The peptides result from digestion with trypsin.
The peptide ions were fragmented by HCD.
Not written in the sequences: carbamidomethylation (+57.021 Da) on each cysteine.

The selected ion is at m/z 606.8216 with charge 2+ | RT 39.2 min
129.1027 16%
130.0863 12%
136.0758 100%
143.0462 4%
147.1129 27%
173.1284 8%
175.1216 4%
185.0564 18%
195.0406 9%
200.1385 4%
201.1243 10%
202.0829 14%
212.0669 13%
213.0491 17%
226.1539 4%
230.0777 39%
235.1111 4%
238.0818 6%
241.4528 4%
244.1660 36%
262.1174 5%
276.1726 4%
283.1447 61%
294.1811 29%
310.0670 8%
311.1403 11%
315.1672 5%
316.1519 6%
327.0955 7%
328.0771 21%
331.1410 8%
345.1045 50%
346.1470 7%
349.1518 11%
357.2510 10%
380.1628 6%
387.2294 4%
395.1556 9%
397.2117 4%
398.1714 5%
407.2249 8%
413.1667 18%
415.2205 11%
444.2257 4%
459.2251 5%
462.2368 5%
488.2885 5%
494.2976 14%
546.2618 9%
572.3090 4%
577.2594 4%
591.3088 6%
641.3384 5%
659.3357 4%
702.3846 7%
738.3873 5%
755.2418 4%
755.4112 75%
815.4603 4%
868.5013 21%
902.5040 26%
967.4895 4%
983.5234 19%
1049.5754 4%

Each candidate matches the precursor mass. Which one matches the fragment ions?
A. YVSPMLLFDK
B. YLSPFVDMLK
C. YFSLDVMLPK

Answer: C (YFSLDVMLPK). For the b and y ions, the match counts are 2 for A, 2 for B and 11 for C.

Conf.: 99%
Peaks accounted for: y1-H2O+ at 129.1027 | y1-NH3+ at 130.0863 | Y immonium at 136.0758 | y1+ at 147.1129 | y2-H2O+ at 226.1539 | y2+ at 244.1660 | a2+ at 283.1447 | y5++ at 294.1811 | b2+ at 311.1403 | internal SLD at 316.1519 | y3+ at 357.2510 | b3-H2O+ at 380.1628 | b3+ at 398.1714 | internal SLDV at 415.2205 | internal LDVM at 459.2251 | y4+ at 488.2885 | y6+ at 702.3846 | y7+ at 815.4603 | y8+ at 902.5040 | y9+ at 1049.5754
Probably mixed in: DNDLFNSLFK (2+, m/z 606.80): b2+ at 230.0777 | b3+ at 345.1045 | y4+ at 494.2976 | y6+ at 755.4112 | y8+ at 983.5234